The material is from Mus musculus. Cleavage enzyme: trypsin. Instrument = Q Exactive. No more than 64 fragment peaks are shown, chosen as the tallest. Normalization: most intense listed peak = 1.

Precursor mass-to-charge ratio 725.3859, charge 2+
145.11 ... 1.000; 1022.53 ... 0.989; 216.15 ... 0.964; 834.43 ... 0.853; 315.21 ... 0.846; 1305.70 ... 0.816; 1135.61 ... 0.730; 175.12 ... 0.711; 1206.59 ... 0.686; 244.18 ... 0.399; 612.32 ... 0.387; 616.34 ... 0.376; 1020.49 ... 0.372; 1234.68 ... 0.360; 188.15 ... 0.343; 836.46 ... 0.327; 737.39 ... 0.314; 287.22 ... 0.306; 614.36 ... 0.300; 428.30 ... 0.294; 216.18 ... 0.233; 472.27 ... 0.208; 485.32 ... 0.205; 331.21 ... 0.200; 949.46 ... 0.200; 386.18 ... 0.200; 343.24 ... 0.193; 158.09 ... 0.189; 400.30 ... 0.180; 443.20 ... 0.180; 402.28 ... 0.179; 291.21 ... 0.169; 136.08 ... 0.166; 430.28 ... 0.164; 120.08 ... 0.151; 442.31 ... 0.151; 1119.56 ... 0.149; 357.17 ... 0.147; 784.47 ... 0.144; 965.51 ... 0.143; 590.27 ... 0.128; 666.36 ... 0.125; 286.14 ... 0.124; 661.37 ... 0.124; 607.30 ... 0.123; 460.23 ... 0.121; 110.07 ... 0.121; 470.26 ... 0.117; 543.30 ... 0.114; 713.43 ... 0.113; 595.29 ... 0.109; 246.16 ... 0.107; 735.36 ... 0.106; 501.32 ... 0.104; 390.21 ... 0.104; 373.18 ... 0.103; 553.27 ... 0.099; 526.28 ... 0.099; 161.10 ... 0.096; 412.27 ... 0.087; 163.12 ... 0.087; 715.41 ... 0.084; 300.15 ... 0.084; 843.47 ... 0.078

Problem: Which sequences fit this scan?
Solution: [iTRAQ4plex]-VSVADVQFGPMR (almost certain)

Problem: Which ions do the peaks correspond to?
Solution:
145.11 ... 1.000 intact tag; 1022.53 ... 0.989 ?; 216.15 ... 0.964 ?; 834.43 ... 0.853 y7; 315.21 ... 0.846 ?; 1305.70 ... 0.816 ?; 1135.61 ... 0.730 ?; 175.12 ... 0.711 y1; 1206.59 ... 0.686 y11; 244.18 ... 0.399 b1; 612.32 ... 0.387 ?; 616.34 ... 0.376 b5; 1020.49 ... 0.372 y9; 1234.68 ... 0.360 ?; 188.15 ... 0.343 ?; 836.46 ... 0.327 ?; 737.39 ... 0.314 ?; 287.22 ... 0.306 ?; 614.36 ... 0.300 ?; 428.30 ... 0.294 ?; 216.18 ... 0.233 a1; 472.27 ... 0.208 ?; 485.32 ... 0.205 ?; 331.21 ... 0.200 b2; 949.46 ... 0.200 y8; 386.18 ... 0.200 y3-NH3; 343.24 ... 0.193 ?; 158.09 ... 0.189 y1-NH3; 400.30 ... 0.180 ?; 443.20 ... 0.180 y4-NH3; 402.28 ... 0.179 a3; 291.21 ... 0.169 ?; 136.08 ... 0.166 ?; 430.28 ... 0.164 b3; 120.08 ... 0.151 imm(F); 442.31 ... 0.151 ?; 1119.56 ... 0.149 y10; 357.17 ... 0.147 ?; 784.47 ... 0.144 ?; 965.51 ... 0.143 ?; 590.27 ... 0.128 y5-NH3; 666.36 ... 0.125 ?; 286.14 ... 0.124 int. VAD; 661.37 ... 0.124 ?; 607.30 ... 0.123 y5; 460.23 ... 0.121 y4; 110.07 ... 0.121 ?; 470.26 ... 0.117 ?; 543.30 ... 0.114 ?; 713.43 ... 0.113 ?; 595.29 ... 0.109 y11-NH3++; 246.16 ... 0.107 ?; 735.36 ... 0.106 y6; 501.32 ... 0.104 b4; 390.21 ... 0.104 ?; 373.18 ... 0.103 ?; 553.27 ... 0.099 ?; 526.28 ... 0.099 ?; 161.10 ... 0.096 ?; 412.27 ... 0.087 b3-H2O; 163.12 ... 0.087 ?; 715.41 ... 0.084 b6; 300.15 ... 0.084 ?; 843.47 ... 0.078 b7